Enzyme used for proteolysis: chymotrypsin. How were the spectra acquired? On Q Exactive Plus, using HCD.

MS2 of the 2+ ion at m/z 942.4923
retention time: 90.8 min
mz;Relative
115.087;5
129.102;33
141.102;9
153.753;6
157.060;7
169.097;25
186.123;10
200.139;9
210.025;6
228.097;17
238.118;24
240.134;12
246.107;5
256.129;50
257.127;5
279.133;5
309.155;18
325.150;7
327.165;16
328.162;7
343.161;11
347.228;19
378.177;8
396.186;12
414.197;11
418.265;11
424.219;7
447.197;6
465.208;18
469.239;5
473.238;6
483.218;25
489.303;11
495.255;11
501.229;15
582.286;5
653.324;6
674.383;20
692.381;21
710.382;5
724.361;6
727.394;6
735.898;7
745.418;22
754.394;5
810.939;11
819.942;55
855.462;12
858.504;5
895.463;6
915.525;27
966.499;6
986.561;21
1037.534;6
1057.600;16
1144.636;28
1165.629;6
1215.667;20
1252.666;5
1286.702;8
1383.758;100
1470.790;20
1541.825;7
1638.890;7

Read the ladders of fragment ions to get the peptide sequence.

The precursor ion (m/z 942.4923, charge 2+) has a neutral mass of 1882.970 Da.

The y series is read from the C-terminus and starts from water plus a proton (19.018):
y? 347.228: +328.210 = residues not identified by this step
y? 418.265: +71.037 = A
y? 489.303: +71.038 = A
y? 674.383: +185.080 = possibly A + N, or G + Q
y? 745.418: +71.035 = A
y? 858.504: +113.086 = L/I
y? 915.525: +57.021 = G
y? 986.561: +71.036 = A
y? 1057.600: +71.039 = A
y? 1144.636: +87.036 = S
y? 1215.667: +71.031 = A
y? 1286.702: +71.035 = A
y? 1383.758: +97.056 = P
y? 1470.790: +87.032 = S
y? 1541.825: +71.035 = A
y? 1638.890: +97.065 = P
Going from the last y ion to the whole peptide (MH+): 245.09 = possibly M + N

b ions in order from the N-terminus, measured from a proton (1.007):
b? 246.107: +245.100 = possibly M + N
b? 343.161: +97.054 = P
b? 414.197: +71.036 = A
b? 501.229: +87.032 = S

That gives <gap 245.100>PASPAASAAGLA<gap 185.080>AA<gap 328.210>; these steps do not settle the rest. I and L are not distinguished.

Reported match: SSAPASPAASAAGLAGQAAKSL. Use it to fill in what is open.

Gap 245.100 -> SSA (245.101)
Gap 185.080 -> GQ (185.080)
Gap 328.210 -> KSL (328.211)
Total: 1882.975 Da calculated, 1882.970 Da from the precursor.

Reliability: 0.99
Peak assignments: 141.102 = internal AP-CO, 157.060 = b2-H2O, 169.097 = internal AP, 200.139 = internal AK, 228.097 = b3-H2O, 238.118 = internal SAP-H2O, 240.134 = internal APA, 246.107 = b3, 256.129 = internal SAP, 325.150 = b4-H2O, 327.165 = internal SAPA, 328.162 = internal AGQA, 343.161 = b4, 347.228 = y3, 396.186 = b5-H2O, 414.197 = b5, 418.265 = y4, 424.219 = internal PASPA, 469.239 = internal PAASAA, 473.238 = a6, 483.218 = b6-H2O, 489.303 = y5, 495.255 = internal PASPAA, 501.229 = b6, 674.383 = y7, 692.381 = y16++, 735.898 = y17++, 745.418 = y8, 810.939 = y19-H2O++, 819.942 = y19++, 855.462 = y20++, 858.504 = y9, 915.525 = y10, 986.561 = y11, 1057.600 = y12, 1144.636 = y13, 1215.667 = y14, 1286.702 = y15, 1383.758 = y16, 1470.790 = y17, 1541.825 = y18, 1638.890 = y19